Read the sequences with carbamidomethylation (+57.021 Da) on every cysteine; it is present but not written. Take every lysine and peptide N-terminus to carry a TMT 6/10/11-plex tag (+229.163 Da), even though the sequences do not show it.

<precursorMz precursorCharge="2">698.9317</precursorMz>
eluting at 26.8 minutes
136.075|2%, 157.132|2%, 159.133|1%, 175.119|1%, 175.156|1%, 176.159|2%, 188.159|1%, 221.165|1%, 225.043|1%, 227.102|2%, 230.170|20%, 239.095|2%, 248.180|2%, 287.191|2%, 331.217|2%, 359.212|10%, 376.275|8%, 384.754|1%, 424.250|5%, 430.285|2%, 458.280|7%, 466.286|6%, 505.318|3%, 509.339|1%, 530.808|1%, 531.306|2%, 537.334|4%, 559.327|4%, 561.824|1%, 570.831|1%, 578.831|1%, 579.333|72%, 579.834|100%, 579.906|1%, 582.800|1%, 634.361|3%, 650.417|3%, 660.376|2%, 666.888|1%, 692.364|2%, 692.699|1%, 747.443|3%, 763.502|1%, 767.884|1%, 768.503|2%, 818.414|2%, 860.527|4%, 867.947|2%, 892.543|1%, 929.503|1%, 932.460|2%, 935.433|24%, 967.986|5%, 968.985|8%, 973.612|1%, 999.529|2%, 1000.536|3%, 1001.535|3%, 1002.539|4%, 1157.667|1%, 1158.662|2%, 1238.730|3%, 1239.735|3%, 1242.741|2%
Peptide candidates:
* GHILLEEK: 0.90
Chemical formula: C58[13C]8H111N13[15N]2O17
Monoisotopic mass: 1395.8491 Da
Backbone bonds with an ion: 7 of 7
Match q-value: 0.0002
Taxon: Oceanidesulfovibrio marinus
Observed mass: 1395.849 Da
Order taken from the database: none
Identified fragments: {"whole tag": 230.170, "b1": 287.191, "y1": 376.275, "b2": 424.250, "y2": 505.318, "a3": 509.339, "b3": 537.334, "y3": 634.361, "b4": 650.417, "y4": 747.443, "b5": 763.502, "y5": 860.527, "b6": 892.543, "y6": 973.612}

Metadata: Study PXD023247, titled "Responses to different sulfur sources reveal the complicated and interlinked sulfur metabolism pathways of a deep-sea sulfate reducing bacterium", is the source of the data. Taxonomy: Oceanidesulfovibrio marinus. Conditions of this sample: run type: fraction series; strain: CS1; material: cells. Proteolytic enzyme: trypsin. Spectra were acquired by HCD fragmentation; the instrument was Q Exactive Plus.